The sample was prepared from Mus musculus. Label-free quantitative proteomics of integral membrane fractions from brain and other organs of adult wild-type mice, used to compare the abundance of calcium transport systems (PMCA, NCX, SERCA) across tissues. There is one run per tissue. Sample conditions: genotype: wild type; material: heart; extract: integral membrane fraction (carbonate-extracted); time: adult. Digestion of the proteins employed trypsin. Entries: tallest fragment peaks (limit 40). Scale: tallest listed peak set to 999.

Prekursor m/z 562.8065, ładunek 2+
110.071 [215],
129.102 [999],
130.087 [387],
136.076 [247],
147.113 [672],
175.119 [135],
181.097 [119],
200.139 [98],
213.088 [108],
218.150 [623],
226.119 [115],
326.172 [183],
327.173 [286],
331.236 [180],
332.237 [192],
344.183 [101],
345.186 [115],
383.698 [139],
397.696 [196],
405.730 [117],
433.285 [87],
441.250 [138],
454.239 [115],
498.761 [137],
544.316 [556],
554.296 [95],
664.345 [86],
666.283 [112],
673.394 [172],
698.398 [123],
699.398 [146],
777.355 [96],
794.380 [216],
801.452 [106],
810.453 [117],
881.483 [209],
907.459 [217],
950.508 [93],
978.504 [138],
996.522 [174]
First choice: KDAHS[Formyl]NLLAK (85%)
Bonds covered: 7 of 9
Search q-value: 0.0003
Protein match: Protein NipSnap homolog 2 (Nipsnap2, O55126)
Protein positions: 53-62
Observed mass: 1123.598 Da
Order not shown by the fragments: S5-L7
Marked peaks:
y1: 147.113
y2: 218.150
y3: 331.236
y6: 673.394
y7: 810.453
y7²⁺: 405.730
y8: 881.483
y8²⁺: 441.250
y9: 996.522
y9²⁺: 498.761
b7: 794.380
b7²⁺: 397.696
b8: 907.459
b8²⁺: 454.239
b9: 978.504
y1-H2O: 129.102
y1-NH3: 130.087
y2-H2O: 200.139
b2-H2O: 226.119
b7-NH3: 777.355
a9: 950.508
prec-NH3²⁺: 554.296
immonium H: 110.071